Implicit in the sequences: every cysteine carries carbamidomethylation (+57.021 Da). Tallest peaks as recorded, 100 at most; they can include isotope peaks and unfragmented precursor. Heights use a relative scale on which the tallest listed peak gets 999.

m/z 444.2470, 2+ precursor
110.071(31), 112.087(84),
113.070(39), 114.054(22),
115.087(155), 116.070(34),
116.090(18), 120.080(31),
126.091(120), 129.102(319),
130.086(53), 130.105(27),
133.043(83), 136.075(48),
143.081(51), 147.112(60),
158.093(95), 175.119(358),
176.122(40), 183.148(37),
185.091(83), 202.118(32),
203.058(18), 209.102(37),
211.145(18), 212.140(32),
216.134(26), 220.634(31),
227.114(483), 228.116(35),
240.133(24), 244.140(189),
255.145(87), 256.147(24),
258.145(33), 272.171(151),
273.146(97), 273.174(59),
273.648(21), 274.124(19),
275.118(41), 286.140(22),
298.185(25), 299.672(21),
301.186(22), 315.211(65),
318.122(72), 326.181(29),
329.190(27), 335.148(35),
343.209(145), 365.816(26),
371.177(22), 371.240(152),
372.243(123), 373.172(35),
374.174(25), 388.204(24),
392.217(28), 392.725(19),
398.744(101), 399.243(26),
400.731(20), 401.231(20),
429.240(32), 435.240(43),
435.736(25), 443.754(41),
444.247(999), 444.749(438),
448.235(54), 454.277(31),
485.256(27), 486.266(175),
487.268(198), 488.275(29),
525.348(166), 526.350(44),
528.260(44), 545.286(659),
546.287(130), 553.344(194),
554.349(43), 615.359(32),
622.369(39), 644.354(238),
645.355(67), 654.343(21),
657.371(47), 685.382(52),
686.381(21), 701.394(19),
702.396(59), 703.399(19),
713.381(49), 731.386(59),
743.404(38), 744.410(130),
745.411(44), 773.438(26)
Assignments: R-NH3 immonium = 112.087 | C(cam) immonium = 133.043 | y1-NH3 = 158.093 | y1 = 175.119 | y1 13C = 176.122 | int. PL-CO = 183.148 | int. PL = 211.145 | b4^2 = 220.634 | b2-NH3 = 227.114 | b2-NH3 13C = 228.116 | b2 = 244.140 | y4^2 = 273.146 | y4^2 13C = 273.648 | int. LC = 274.124 | a3 = 315.211 | y2-NH3 = 318.122 | b3-NH3 = 326.181 | y2 = 335.148 | b3 = 343.209 | int. PLC = 371.177 | y6-NH3^2 = 392.217 | y6^2 = 400.731 | y6^2 13C = 401.231 | precursor-H2O^2 = 435.240 | precursor-NH3^2 = 435.736 | precursor^2 = 444.247 | precursor^2 13C = 444.749 | y3 = 448.235 | a5 = 525.348 | a5 13C = 526.350 | y4-NH3 = 528.260 | y4 = 545.286 | y4 13C = 546.287 | b5 = 553.344 | b5 13C = 554.349 | y5 = 644.354 | y5 13C = 645.355 | a6 = 685.382 | a6 13C = 686.381 | b6 = 713.381
Proposed peptide: SRVPLCR 99%
PTMs: only the fixed ones; Elemental formula: C36H66N14O10S; Mass error: -1.4 ppm; Intensity explained: 61%; Bond coverage: 6 of 6; Observed mass: 886.479 Da; Order not shown by the fragments: none

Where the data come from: Sample details: run type: standard. The fragmentation method was HCD. The sample consists of synthetic peptides.